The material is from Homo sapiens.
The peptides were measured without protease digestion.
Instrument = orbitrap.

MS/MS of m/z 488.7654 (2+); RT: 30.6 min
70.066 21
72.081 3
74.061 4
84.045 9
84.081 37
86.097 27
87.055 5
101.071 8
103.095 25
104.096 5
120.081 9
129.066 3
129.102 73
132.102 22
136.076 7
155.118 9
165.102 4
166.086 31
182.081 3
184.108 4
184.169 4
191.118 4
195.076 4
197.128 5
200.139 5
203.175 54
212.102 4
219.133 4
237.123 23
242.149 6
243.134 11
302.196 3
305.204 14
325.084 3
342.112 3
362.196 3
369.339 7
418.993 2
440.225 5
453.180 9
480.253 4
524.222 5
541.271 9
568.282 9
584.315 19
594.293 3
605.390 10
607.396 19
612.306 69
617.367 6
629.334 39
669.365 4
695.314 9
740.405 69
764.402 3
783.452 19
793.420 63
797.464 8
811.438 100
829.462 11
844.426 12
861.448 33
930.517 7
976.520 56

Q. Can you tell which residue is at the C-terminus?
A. Residue: phenylalanine (F).

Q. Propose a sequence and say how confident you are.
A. APRDTAKAF
How sure: 0.99
Lower-ranked matches: n/a

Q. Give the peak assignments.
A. b8 = 811.438, b6 = 612.306, b7 = 740.405, prec = 976.520, K-NH3 immonium = 84.081, y1 = 166.086, y2 = 237.123, P immonium = 70.066, a6 = 584.315, F immonium = 120.081, b5 = 541.271, b4 = 440.225, T immonium = 74.061, b4-NH3++ = 212.102, prec-NH3++ = 480.253, internal-PRDTAK = 669.365, b6-H2O = 594.293, b7-NH3++ = 362.196

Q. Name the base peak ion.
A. The ion b8 accounts for m/z 811.438: the first 8 residues (APRDTAKA), charge 1+.

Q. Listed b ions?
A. b4, b5, b6, b7 and b8.

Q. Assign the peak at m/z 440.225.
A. Ion: b4. m/z: 440.225. Corresponds to the first 4 residues (APRD), charge 1+.